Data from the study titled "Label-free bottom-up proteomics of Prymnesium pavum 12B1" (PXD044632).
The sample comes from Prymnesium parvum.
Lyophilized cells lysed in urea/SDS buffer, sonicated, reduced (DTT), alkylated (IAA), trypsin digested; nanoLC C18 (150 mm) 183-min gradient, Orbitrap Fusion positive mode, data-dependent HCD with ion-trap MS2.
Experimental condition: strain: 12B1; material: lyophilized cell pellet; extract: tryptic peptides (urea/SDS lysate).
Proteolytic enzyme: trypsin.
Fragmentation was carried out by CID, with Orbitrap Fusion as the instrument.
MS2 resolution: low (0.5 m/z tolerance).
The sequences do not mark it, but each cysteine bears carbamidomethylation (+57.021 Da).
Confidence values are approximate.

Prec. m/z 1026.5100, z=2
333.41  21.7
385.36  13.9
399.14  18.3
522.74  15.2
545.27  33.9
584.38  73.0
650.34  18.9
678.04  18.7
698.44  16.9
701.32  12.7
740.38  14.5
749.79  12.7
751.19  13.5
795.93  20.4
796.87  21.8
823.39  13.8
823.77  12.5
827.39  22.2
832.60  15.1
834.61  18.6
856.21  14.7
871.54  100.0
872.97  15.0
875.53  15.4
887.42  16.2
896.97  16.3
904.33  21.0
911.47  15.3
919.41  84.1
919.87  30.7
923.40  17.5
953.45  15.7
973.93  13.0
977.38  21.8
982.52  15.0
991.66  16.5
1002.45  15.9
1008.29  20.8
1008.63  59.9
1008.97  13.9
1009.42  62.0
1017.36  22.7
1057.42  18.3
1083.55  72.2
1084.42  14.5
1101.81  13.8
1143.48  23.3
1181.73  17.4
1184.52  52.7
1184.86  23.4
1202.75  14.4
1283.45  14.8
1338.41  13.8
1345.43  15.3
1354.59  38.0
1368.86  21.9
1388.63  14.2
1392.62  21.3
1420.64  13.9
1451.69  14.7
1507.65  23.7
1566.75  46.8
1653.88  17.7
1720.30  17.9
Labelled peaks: [(871.54, "y8"), (919.41, "y18 2+"), (1083.55, "y10"), (1184.52, "y11"), (1566.75, "y15"), (1354.59, "y13"), (545.27, "y5"), (1507.65, "b15"), (1017.36, "precursor-H2O 2+"), (827.39, "y16 2+"), (333.41, "y3"), (678.04, "y13 2+"), (399.14, "b4"), (1653.88, "y16"), (1181.73, "b12"), (698.44, "b7"), (1283.45, "y12"), (1451.69, "y14-H2O"), (1084.42, "y10 13C"), (751.19, "b8-H2O")]
Call: VDALSPDAVTPDGRLPDADK, 99%
Modifications: none | Elemental formula: C87H142N24O33 | Bonds covered: 10 of 19 | Protein: Cytochrome c peroxidase, mitochondrial (AB1Y20_011687, A0AB34IJ87) | Organism: Prymnesium parvum | Precursor neutral mass: 2051.005 Da | Order not shown by the fragments: V1-D2, A3-L4, P6-D7, P11-D12, G13-L15, P16-D17, A18-K20